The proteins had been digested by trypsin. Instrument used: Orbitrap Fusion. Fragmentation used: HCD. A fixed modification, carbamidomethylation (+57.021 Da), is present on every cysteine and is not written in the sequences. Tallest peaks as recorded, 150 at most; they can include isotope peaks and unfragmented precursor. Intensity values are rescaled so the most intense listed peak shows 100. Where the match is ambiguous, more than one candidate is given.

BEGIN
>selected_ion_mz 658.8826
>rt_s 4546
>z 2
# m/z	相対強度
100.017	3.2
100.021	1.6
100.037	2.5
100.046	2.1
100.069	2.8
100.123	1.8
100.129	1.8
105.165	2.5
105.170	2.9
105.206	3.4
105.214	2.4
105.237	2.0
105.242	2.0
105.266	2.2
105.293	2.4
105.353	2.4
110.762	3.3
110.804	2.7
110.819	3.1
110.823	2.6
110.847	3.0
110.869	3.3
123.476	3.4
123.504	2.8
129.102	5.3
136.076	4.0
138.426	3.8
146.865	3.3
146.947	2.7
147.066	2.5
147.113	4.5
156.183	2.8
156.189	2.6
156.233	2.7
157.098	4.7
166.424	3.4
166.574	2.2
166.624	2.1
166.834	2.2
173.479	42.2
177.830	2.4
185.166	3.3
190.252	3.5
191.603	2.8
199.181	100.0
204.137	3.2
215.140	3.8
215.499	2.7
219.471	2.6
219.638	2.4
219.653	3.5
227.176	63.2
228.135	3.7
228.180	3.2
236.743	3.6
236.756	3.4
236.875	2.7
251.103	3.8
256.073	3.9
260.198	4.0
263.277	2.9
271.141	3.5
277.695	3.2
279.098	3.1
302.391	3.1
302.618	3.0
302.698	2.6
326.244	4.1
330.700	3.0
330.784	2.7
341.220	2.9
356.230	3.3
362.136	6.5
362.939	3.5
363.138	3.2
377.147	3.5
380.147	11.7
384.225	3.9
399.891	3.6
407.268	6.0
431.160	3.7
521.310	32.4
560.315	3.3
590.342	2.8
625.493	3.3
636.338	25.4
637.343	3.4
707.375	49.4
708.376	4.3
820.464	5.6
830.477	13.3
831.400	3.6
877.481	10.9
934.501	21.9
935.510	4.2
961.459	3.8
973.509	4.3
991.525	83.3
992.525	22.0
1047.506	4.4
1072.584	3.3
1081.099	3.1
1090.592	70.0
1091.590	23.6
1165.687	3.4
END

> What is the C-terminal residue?
K, that is, lysine.

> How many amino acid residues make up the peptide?
Number of residues: 13.

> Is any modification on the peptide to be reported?
Yes. Present: deamidation on N9.

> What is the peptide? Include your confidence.
LIVGGGIAN(+0.98)NFIK (high)

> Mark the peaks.
ion	m/z
a2	199.181
y10	991.525
y11	1090.592
b2	227.176
y6	707.375
y4	521.310
y5	636.338
y11 13C	1091.590
y10 13C	992.525
y9	934.501
y8	877.481
y3	407.268
y7	820.464
y1-H2O	129.102
internal VG	157.098
y1	147.113
y6 13C	708.376
y9 13C	935.510
b3	326.244
y2	260.198
internal GGI	228.135
internal N(+0.98)NF	377.147
internal VGGG	271.141
y5 13C	637.343
b2 13C	228.180

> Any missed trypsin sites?
No site was missed.